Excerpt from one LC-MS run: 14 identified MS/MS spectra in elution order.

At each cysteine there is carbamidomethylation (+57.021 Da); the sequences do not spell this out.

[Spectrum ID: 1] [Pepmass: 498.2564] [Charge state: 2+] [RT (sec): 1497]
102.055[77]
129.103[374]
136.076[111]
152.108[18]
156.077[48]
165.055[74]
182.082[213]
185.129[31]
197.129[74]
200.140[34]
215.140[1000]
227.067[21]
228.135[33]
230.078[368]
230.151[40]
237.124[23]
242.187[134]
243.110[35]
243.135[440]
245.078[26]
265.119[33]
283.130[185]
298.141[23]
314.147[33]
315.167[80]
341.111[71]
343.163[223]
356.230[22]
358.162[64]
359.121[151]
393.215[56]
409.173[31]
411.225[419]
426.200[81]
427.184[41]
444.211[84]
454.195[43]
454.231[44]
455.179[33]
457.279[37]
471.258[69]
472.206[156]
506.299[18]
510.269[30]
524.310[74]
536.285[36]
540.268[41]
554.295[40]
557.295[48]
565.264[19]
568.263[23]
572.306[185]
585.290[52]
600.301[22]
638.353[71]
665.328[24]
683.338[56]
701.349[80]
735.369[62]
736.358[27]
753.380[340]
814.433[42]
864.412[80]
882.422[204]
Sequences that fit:
- LEDNIKTY [99%]
Mods: none | Precursor mass error: +1.1 ppm
Identified fragments: 182.08 -> y1, 283.13 -> y2, 411.23 -> y3, 524.31 -> y4, 638.35 -> y5, 753.38 -> y6, 882.42 -> y7, 243.14 -> b2, 358.16 -> b3, 472.21 -> b4, 585.29 -> b5, 814.43 -> b7, 265.12 -> y2-H2O, 393.22 -> y3-H2O, 506.30 -> y4-H2O, 735.37 -> y6-H2O, 736.36 -> y6-NH3, 864.41 -> y7-H2O, 454.20 -> b4-H2O, 455.18 -> b4-NH3, 568.26 -> b5-NH3, 215.14 -> a2, 444.21 -> a4, 557.30 -> a5, 200.14 -> int NI-CO, 227.07 -> int ED-H2O, 228.14 -> int NI, 230.08 -> int DN, 230.15 -> int KT, 242.19 -> int IK, 245.08 -> int ED, 341.11 -> int EDN-H2O, 343.16 -> int DNI, 356.23 -> int NIK, 359.12 -> int EDN, 457.28 -> int NIKT, 471.26 -> int DNIK, 102.06 -> E immonium, 136.08 -> Y immonium

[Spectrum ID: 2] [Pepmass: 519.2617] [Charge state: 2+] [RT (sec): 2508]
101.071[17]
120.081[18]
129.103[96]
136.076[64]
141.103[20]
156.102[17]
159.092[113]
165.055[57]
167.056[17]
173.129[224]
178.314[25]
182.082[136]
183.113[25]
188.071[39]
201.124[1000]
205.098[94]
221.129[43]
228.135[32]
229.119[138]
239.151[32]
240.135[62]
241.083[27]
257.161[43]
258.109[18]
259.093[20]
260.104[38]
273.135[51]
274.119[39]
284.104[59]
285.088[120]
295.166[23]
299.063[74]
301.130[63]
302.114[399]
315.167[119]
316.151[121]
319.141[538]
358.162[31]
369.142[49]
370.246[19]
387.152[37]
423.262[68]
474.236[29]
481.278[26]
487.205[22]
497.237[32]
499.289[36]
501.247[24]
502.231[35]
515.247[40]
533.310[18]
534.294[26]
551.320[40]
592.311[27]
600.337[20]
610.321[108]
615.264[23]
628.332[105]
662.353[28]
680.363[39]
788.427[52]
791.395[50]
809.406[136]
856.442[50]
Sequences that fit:
- DIEEQKLY [99%]
Mods: none | Precursor mass error: +1.1 ppm
Identified fragments: 182.08 -> y1, 295.17 -> y2, 423.26 -> y3, 551.32 -> y4, 680.36 -> y5, 809.41 -> y6, 229.12 -> b2, 358.16 -> b3, 487.21 -> b4, 615.26 -> b5, 856.44 -> b7, 533.31 -> y4-H2O, 534.29 -> y4-NH3, 662.35 -> y5-H2O, 791.40 -> y6-H2O, 201.12 -> a2, 369.14 -> int EEQ-H2O, 370.25 -> int QKL, 387.15 -> int EEQ, 499.29 -> int EQKL, 515.25 -> int EEQK, 101.07 -> Q immonium, 136.08 -> Y immonium

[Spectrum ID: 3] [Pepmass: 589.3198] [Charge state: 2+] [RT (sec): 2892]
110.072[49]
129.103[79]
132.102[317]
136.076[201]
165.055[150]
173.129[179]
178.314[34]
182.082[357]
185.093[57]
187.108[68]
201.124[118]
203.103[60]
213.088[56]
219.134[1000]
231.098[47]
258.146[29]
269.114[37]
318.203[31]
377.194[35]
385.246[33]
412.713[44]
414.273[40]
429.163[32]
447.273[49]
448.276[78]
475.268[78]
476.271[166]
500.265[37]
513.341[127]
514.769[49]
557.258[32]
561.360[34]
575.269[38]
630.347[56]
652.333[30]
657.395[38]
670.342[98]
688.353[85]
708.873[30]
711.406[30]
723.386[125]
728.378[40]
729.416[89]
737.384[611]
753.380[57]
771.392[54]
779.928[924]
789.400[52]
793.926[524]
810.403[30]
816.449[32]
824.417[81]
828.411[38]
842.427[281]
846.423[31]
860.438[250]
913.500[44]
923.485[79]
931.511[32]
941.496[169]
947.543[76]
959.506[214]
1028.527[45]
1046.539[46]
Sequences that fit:
- ETSEKITAVSL [99%]
Mods: none | Precursor mass error: +1.1 ppm
Identified fragments: 132.10 -> y1, 219.13 -> y2, 318.20 -> y3, 947.54 -> y9, 231.10 -> b2, 575.27 -> b5, 688.35 -> b6, 789.40 -> b7, 860.44 -> b8, 959.51 -> b9, 1046.54 -> b10, 201.12 -> y2-H2O, 213.09 -> b2-H2O, 429.16 -> b4-H2O, 557.26 -> b5-H2O, 670.34 -> b6-H2O, 771.39 -> b7-H2O, 842.43 -> b8-H2O, 941.50 -> b9-H2O, 1028.53 -> b10-H2O, 514.77 -> b10-H2O²⁺, 203.10 -> a2, 931.51 -> a9, 258.15 -> int AVS, 385.25 -> int ITAV, 414.27 -> int KITA

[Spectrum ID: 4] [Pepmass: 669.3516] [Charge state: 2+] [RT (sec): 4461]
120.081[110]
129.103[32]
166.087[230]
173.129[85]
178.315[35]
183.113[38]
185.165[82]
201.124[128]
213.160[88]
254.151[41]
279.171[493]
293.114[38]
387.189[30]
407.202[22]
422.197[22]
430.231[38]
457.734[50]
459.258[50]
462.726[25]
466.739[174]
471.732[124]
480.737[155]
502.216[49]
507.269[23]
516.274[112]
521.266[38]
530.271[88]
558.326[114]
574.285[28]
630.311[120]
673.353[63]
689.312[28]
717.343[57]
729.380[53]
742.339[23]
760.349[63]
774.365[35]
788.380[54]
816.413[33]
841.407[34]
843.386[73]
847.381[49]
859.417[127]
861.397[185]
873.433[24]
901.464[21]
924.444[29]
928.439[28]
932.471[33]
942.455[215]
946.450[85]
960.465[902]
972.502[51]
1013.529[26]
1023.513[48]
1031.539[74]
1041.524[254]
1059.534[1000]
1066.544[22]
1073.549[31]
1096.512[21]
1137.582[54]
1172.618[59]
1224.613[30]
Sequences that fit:
- LSADDKSGSVVIF [99%]
Mods: none | Precursor mass error: +0.9 ppm
Identified fragments: 166.09 -> y1, 279.17 -> y2, 1066.54 -> y10, 1137.58 -> y11, 1224.61 -> y12, 201.12 -> b2, 387.19 -> b4, 502.22 -> b5, 630.31 -> b6, 717.34 -> b7, 774.37 -> b8, 861.40 -> b9, 960.47 -> b10, 480.74 -> b10²⁺, 1059.53 -> b11, 530.27 -> b11²⁺, 1172.62 -> b12, 183.11 -> b2-H2O, 254.15 -> b3-H2O, 843.39 -> b9-H2O, 422.20 -> b9-H2O²⁺, 942.46 -> b10-H2O, 471.73 -> b10-H2O²⁺, 1041.52 -> b11-H2O, 521.27 -> b11-H2O²⁺, 173.13 -> a2, 932.47 -> a10, 1031.54 -> a11, 185.17 -> int VI-CO, 213.16 -> int VI, 120.08 -> F immonium

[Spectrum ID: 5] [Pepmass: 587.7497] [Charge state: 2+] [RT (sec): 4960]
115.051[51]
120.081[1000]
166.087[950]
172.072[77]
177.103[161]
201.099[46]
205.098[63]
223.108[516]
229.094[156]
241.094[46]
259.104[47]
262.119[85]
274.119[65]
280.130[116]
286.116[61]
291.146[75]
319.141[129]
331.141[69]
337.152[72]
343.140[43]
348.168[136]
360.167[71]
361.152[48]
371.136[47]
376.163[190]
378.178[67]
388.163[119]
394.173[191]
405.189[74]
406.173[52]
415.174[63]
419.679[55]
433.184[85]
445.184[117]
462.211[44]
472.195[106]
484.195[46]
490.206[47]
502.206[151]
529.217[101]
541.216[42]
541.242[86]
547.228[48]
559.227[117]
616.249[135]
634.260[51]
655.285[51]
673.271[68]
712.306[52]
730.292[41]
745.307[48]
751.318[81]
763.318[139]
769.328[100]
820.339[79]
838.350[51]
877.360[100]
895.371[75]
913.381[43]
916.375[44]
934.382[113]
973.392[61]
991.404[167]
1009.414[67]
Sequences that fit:
- GGGSFGGGGFGGGGF [85%]
- GGFGSGGGGFGGGGF [5%]
Mods: none | Precursor mass error: +0.8 ppm
Identified fragments for the leading candidate: 166.09 -> y1, 223.11 -> y2, 280.13 -> y3, 337.15 -> y4, 394.17 -> y5, 541.24 -> y6, 655.29 -> y8, 712.31 -> y9, 769.33 -> y10, 115.05 -> b2, 172.07 -> b3, 259.10 -> b4, 406.17 -> b5, 634.26 -> b9, 838.35 -> b11, 895.37 -> b12, 1009.41 -> b14, 205.10 -> y2-H2O, 262.12 -> y3-H2O, 319.14 -> y4-H2O, 241.09 -> b4-H2O, 388.16 -> b5-H2O, 445.18 -> b6-H2O, 502.21 -> b7-H2O, 559.23 -> b8-H2O, 616.25 -> b9-H2O, 763.32 -> b10-H2O, 820.34 -> b11-H2O, 877.36 -> b12-H2O, 934.38 -> b13-H2O, 991.40 -> b14-H2O, 378.18 -> a5, 229.09 -> int GGGG, 120.08 -> F immonium

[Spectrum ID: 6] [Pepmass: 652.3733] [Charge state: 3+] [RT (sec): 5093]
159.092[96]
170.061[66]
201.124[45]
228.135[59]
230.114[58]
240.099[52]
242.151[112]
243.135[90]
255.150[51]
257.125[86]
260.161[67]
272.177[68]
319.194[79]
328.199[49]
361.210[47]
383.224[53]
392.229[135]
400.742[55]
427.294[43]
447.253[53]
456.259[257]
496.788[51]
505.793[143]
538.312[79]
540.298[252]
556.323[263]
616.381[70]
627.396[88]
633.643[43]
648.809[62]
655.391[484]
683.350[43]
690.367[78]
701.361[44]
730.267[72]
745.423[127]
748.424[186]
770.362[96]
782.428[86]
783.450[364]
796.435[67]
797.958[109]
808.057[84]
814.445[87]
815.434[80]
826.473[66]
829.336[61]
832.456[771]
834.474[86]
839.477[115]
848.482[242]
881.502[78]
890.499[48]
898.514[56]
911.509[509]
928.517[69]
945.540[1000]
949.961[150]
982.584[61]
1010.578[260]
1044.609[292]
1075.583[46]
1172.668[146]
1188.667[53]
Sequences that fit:
- RQLGTVQQVISERVTQL [99%]
Mods: none | Precursor mass error: +1.1 ppm
Identified fragments: 260.16 -> y2, 361.21 -> y3, 616.38 -> y5, 745.42 -> y6, 832.46 -> y7, 945.54 -> y8, 1044.61 -> y9, 1172.67 -> y10, 556.32 -> b5, 655.39 -> b6, 328.20 -> b6²⁺, 783.45 -> b7, 392.23 -> b7²⁺, 911.51 -> b8, 456.26 -> b8²⁺, 1010.58 -> b9, 505.79 -> b9²⁺, 748.42 -> b13²⁺, 797.96 -> b14²⁺, 848.48 -> b15²⁺, 242.15 -> y2-H2O, 243.14 -> y2-NH3, 814.45 -> y7-H2O, 815.43 -> y7-NH3, 928.52 -> y8-NH3, 538.31 -> b5-H2O, 319.19 -> b6-H2O²⁺, 383.22 -> b7-H2O²⁺, 447.25 -> b8-H2O²⁺, 496.79 -> b9-H2O²⁺, 839.48 -> b15-H2O²⁺, 627.40 -> a6, 982.58 -> a9, 201.12 -> int TV, 228.14 -> int VQ, 230.11 -> int TQ, 257.13 -> int QQ

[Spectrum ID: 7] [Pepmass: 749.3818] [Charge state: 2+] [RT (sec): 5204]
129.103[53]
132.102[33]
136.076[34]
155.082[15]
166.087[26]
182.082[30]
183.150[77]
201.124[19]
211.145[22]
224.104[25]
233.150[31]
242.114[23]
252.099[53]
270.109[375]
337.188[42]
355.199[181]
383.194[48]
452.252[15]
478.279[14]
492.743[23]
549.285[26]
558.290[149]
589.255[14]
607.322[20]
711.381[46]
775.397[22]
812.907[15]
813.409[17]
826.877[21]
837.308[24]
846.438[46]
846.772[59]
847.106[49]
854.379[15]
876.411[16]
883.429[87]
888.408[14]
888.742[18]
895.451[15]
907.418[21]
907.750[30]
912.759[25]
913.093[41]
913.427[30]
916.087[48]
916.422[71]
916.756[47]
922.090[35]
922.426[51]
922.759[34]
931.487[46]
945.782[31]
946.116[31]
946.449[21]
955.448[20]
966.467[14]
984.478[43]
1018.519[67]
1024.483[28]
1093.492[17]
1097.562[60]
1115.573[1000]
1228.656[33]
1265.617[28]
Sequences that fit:
- DGPLPSGVRVDGDTL [99%]
Mods: none | Precursor mass error: +1.3 ppm
Identified fragments: 132.10 -> y1, 233.15 -> y2, 775.40 -> y7, 931.49 -> y9, 1018.52 -> y10, 1115.57 -> y11, 558.29 -> y11²⁺, 1228.66 -> y12, 270.11 -> b3, 383.19 -> b4, 1265.62 -> b13, 1097.56 -> y11-H2O, 549.29 -> y11-H2O²⁺, 252.10 -> b3-H2O, 242.11 -> a3, 355.20 -> a4, 155.08 -> int GP, 183.15 -> int PL-CO, 211.15 -> int PL, 452.25 -> int PLPSG

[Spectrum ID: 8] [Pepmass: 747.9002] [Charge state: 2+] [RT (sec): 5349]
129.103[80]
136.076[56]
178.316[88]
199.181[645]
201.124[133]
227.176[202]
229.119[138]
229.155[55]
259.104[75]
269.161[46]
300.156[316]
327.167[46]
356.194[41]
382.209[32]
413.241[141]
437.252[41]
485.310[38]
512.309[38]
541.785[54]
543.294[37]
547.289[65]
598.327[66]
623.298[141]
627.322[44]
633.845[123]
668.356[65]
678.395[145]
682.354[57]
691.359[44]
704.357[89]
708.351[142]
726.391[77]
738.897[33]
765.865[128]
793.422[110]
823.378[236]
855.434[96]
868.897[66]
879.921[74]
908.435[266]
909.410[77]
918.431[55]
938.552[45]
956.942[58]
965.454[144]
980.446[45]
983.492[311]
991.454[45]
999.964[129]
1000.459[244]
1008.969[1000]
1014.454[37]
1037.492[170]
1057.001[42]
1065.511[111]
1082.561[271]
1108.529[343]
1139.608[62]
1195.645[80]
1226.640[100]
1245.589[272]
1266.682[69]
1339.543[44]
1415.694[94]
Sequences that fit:
- DIALVQEVRDSHL [99%]
Mods: none | Precursor mass error: +1.4 ppm
Identified fragments: 269.16 -> y2, 356.19 -> y3, 627.32 -> y5, 726.39 -> y6, 855.43 -> y7, 983.49 -> y8, 1082.56 -> y9, 541.79 -> y9²⁺, 1195.65 -> y10, 598.33 -> y10²⁺, 1266.68 -> y11, 633.85 -> y11²⁺, 229.12 -> b2, 300.16 -> b3, 413.24 -> b4, 512.31 -> b5, 1139.61 -> b10, 1226.64 -> b11, 682.35 -> b12²⁺, 201.12 -> a2, 738.90 -> prec-H2O²⁺
Likely also present: IISNGIDDGLHAEDDQLRVY, charge 3, m/z 748.37; its peaks: 227.18 -> b2, 437.25 -> y3, 678.40 -> y5, 793.42 -> y6, 1037.49 -> y8, 1108.53 -> y9, 1245.59 -> y10, 1415.69 -> y12

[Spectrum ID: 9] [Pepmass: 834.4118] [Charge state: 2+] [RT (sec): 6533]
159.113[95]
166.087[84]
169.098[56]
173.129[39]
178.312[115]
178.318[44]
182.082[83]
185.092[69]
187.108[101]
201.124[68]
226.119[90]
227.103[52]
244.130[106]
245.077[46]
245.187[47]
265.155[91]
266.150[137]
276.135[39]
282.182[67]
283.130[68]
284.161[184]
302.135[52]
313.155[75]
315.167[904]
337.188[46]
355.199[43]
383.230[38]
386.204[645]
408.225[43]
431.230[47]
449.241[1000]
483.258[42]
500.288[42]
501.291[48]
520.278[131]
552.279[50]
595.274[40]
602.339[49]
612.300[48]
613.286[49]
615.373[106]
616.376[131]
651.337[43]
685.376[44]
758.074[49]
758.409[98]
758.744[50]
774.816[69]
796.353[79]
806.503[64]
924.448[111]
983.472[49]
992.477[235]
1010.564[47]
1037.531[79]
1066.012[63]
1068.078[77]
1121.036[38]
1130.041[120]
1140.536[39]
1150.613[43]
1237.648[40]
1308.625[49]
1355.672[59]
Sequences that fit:
- SVDESIIKPEQEFF [90%]
Mods: none | Precursor mass error: +0.0 ppm
Identified fragments: 166.09 -> y1, 313.16 -> y2, 796.35 -> y6, 924.45 -> y7, 1037.53 -> y8, 1150.61 -> y9, 1237.65 -> y10, 187.11 -> b2, 302.14 -> b3, 1355.67 -> b12, 169.10 -> b2-H2O, 613.29 -> b6-H2O, 159.11 -> a2

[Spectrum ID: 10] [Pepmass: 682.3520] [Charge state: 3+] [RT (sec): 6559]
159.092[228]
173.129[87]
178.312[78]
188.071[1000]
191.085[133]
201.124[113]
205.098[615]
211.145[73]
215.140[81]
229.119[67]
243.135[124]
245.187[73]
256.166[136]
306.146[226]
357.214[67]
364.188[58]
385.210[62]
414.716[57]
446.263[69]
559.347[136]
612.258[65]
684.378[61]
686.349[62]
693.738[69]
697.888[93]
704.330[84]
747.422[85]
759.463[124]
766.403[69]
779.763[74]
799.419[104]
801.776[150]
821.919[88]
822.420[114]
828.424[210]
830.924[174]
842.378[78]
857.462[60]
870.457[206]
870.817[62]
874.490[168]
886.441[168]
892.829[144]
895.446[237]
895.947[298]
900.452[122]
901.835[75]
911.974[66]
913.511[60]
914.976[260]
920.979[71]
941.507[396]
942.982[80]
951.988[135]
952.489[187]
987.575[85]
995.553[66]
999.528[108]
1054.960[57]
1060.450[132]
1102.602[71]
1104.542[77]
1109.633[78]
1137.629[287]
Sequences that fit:
- AALEEASRLPVKEVMDTW [99%]
Mods: none | Precursor mass error: +2.1 ppm
Identified fragments: 205.10 -> y1, 306.15 -> y2, 1104.54 -> y9, 766.40 -> y13²⁺, 830.92 -> y14²⁺, 895.45 -> y15²⁺, 951.99 -> y16²⁺, 256.17 -> b3, 385.21 -> b4, 828.42 -> b8, 414.72 -> b8²⁺, 941.51 -> b9, 1137.63 -> b11, 697.89 -> b13²⁺, 747.42 -> b14²⁺, 870.46 -> b16²⁺, 920.98 -> b17²⁺, 821.92 -> y14-H2O²⁺, 886.44 -> y15-H2O²⁺, 942.98 -> y16-H2O²⁺, 911.97 -> b17-H2O²⁺, 357.21 -> a4, 913.51 -> a9, 1109.63 -> a11, 201.12 -> int EV-CO, 211.15 -> int LP, 215.14 -> int LE-CO, 229.12 -> int EV, 243.14 -> int LE, 684.38 -> int PVKEVM, 159.09 -> W immonium, 822.42 -> y14-H2O²⁺ isotope, 895.95 -> y15²⁺ isotope, 952.49 -> y16²⁺ isotope

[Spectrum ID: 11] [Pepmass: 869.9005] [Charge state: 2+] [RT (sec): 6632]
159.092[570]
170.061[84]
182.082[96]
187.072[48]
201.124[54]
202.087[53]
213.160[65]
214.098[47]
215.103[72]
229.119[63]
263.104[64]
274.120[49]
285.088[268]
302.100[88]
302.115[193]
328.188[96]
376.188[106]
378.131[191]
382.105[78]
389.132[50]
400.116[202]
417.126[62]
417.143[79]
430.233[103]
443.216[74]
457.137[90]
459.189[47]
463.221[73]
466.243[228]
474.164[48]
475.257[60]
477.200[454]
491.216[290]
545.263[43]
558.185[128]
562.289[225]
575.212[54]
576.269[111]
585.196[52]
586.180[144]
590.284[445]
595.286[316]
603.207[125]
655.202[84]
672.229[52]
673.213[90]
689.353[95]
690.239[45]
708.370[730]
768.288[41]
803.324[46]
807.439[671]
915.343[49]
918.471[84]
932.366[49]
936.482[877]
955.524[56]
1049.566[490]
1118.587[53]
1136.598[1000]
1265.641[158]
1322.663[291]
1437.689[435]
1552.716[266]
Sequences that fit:
- WDDGESLEVLERGAY [99%]
Mods: none | Precursor mass error: +1.1 ppm
Identified fragments: 182.08 -> y1, 466.24 -> y4, 595.29 -> y5, 708.37 -> y6, 807.44 -> y7, 936.48 -> y8, 1049.57 -> y9, 1136.60 -> y10, 1265.64 -> y11, 1322.66 -> y12, 1437.69 -> y13, 1552.72 -> y14, 302.12 -> b2, 417.14 -> b3, 474.16 -> b4, 603.21 -> b5, 690.24 -> b6, 803.32 -> b7, 932.37 -> b8, 918.47 -> y8-H2O, 1118.59 -> y10-H2O, 585.20 -> b5-H2O, 672.23 -> b6-H2O, 274.12 -> a2, 575.21 -> a5, 187.07 -> int GE, 201.12 -> int SL, 213.16 -> int VL, 229.12 -> int EV, 302.10 -> int DGE, 389.13 -> int DGES, 417.13 -> int DDGE, 159.09 -> W immonium

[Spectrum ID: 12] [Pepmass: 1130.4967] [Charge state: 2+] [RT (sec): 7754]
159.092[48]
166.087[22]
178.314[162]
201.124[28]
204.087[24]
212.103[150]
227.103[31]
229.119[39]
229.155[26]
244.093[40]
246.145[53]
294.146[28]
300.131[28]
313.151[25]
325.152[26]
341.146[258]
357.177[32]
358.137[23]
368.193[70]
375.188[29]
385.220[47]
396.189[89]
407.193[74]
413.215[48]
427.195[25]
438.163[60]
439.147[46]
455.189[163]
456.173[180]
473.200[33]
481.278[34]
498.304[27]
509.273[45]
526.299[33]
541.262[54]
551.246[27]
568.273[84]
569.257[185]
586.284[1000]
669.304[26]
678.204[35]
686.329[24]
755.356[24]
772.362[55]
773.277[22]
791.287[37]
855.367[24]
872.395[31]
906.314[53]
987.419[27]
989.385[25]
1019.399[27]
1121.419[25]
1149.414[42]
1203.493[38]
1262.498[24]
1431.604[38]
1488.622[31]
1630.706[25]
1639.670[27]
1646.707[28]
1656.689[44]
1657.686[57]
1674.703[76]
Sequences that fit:
- AGNGIICGEDTDLDGWPNENL [99%]
Mods: only the fixed ones | Precursor mass error: +1.7 ppm
Identified fragments: 246.15 -> y2, 375.19 -> y3, 586.28 -> y5, 772.36 -> y6, 300.13 -> b4, 413.22 -> b5, 526.30 -> b6, 686.33 -> b7, 872.40 -> b9, 987.42 -> b10, 1203.49 -> b12, 1431.60 -> b14, 1488.62 -> b15, 1674.70 -> b16, 229.12 -> y2-NH3, 357.18 -> y3-H2O, 568.27 -> y5-H2O, 569.26 -> y5-NH3, 396.19 -> b5-NH3, 509.27 -> b6-NH3, 669.30 -> b7-NH3, 855.37 -> b9-NH3, 1656.69 -> b16-H2O, 1657.69 -> b16-NH3, 385.22 -> a5, 498.30 -> a6, 1646.71 -> a16, 212.10 -> int PN, 244.09 -> int NE, 341.15 -> int PNE, 358.14 -> int NEN, 455.19 -> int PNEN, 159.09 -> W immonium

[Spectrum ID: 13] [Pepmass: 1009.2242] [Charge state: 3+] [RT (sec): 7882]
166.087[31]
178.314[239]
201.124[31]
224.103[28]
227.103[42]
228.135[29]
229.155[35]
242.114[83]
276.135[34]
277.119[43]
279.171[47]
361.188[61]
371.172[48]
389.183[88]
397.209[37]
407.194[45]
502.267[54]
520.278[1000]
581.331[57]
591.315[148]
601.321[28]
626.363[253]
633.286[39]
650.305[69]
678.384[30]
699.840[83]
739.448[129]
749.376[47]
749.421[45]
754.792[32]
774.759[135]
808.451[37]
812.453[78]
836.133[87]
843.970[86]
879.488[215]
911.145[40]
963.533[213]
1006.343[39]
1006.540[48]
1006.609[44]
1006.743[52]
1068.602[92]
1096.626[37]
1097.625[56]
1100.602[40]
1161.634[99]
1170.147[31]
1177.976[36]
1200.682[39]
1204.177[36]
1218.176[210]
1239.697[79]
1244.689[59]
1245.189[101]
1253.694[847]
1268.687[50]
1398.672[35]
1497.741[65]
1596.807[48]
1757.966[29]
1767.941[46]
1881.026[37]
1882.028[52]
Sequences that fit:
- RAVAIDLPGLGHSKEAAAPAPIGELAPGSFL [90%]
Mods: none | Precursor mass error: +3.7 ppm
Identified fragments: 279.17 -> y2, 520.28 -> y5, 591.32 -> y6, 1100.60 -> y11, 1268.69 -> y13, 626.36 -> b6, 739.45 -> b7, 1006.61 -> b10, 1200.68 -> b12, 808.45 -> b16²⁺, 843.97 -> b17²⁺, 1757.97 -> b18, 879.49 -> b18²⁺, 963.53 -> b20²⁺, 1068.60 -> b22²⁺, 1161.63 -> b24²⁺, 1218.18 -> b25²⁺, 1253.69 -> b26²⁺, 502.27 -> y5-H2O, 1244.69 -> b26-H2O²⁺, 1245.19 -> b26-NH3²⁺, 224.10 -> int PGS-H2O, 228.14 -> int GLG, 242.11 -> int PGS, 389.18 -> int PGSF, 397.21 -> int PIGE, 581.33 -> int PIGELA

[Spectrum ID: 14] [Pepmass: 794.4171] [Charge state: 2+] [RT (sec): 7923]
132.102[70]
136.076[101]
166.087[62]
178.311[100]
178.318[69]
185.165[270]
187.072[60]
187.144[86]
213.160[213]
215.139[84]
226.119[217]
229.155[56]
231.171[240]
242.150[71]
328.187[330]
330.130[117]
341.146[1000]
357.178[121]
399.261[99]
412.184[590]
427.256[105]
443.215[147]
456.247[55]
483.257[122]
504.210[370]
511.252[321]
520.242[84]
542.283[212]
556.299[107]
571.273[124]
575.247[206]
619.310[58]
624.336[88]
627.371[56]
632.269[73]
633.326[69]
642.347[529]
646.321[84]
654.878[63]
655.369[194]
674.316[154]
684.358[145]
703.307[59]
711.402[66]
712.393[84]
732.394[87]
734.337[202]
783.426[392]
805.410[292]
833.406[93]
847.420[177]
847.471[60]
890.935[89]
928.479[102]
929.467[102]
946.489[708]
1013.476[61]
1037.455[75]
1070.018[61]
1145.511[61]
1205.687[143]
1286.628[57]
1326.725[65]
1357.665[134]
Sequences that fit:
- LVDVDLQYPQDAVL [99%]
Mods: none | Precursor mass error: +0.3 ppm
Identified fragments: 132.10 -> y1, 231.17 -> y2, 642.35 -> y6, 805.41 -> y7, 213.16 -> b2, 328.19 -> b3, 427.26 -> b4, 542.28 -> b5, 655.37 -> b6, 783.43 -> b7, 946.49 -> b8, 1286.63 -> b11, 1357.67 -> b12, 624.34 -> y6-H2O, 928.48 -> b8-H2O, 929.47 -> b8-NH3, 185.17 -> a2, 399.26 -> a4, 627.37 -> a6, 330.13 -> int DVD, 341.15 -> int PQD, 357.18 -> int DLQ, 412.18 -> int PQDA, 443.22 -> int DVDL, 456.25 -> int VDLQ, 504.21 -> int YPQD, 511.25 -> int PQDAV, 520.24 -> int DLQY, 136.08 -> Y immonium

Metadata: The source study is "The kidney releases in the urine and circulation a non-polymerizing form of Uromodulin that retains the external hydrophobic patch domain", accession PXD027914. The sample material stems from Homo sapiens. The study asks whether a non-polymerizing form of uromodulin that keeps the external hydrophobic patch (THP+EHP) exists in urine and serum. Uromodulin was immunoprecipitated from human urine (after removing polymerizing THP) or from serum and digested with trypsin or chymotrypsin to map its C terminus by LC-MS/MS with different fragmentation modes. Sample conditions: method: Orbitrap Fusion Lumos, chymotrypsin digest, EThcD. Digest: chymotrypsin. Fragmentation mode: HCD.